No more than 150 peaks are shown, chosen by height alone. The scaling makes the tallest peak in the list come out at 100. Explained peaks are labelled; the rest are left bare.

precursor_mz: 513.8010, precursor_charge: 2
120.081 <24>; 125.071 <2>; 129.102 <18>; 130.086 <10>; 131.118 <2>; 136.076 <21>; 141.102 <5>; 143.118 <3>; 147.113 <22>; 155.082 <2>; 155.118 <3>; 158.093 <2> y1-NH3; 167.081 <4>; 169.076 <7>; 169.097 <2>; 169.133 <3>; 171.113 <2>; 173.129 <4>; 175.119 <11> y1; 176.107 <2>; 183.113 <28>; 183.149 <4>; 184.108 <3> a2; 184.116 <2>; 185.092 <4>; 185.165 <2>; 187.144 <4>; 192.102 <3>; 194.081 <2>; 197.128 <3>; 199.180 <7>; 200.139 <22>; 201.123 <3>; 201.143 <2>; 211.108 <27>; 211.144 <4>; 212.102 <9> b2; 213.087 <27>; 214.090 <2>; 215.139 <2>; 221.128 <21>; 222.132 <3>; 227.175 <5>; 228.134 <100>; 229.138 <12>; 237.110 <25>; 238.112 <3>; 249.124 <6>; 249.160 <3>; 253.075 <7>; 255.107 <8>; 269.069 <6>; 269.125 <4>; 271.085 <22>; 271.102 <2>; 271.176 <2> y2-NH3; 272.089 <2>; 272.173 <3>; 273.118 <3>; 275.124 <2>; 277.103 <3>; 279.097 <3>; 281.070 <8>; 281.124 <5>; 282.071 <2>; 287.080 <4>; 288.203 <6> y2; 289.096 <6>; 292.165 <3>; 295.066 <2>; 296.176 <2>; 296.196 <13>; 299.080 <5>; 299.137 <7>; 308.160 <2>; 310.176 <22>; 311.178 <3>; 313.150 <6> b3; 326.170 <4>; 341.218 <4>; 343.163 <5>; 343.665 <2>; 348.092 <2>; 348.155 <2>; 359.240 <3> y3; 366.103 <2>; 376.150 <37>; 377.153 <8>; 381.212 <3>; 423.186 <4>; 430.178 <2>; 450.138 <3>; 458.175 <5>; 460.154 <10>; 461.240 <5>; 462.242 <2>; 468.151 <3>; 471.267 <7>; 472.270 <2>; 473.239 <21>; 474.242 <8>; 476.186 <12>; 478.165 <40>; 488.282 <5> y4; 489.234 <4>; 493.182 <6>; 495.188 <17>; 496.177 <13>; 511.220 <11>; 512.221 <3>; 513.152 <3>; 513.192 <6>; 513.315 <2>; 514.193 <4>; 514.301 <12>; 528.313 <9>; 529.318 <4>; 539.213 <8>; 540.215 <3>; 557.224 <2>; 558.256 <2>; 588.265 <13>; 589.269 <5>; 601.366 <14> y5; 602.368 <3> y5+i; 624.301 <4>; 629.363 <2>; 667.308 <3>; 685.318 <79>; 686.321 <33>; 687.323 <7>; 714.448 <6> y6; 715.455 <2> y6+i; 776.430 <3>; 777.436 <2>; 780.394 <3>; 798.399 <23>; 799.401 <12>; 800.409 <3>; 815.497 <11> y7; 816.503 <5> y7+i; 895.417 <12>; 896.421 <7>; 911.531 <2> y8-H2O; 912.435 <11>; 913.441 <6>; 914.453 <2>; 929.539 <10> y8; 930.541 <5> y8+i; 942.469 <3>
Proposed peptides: {"PNTIIEALR": 0.90}
Modifications: none | Chemical formula: C45H79N13O14 | Theoretical neutral mass: 1025.5869 Da | Backbone bonds with an ion: 8 of 8 | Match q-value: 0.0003 | Taxon: Homo sapiens | Peptide ends: one end was not made by the enzyme | Order taken from the database: none

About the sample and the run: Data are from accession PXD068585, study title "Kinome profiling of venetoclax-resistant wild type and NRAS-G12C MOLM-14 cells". Organism: Homo sapiens. The sample: strain: MOLM-14; material: cells; genotype: NRAS G12C; extract: multiplexed kinase inhibitor bead enrichment. enzyme=trypsin. Mass spectrometer: Q Exactive HF. Fragmentation method: HCD.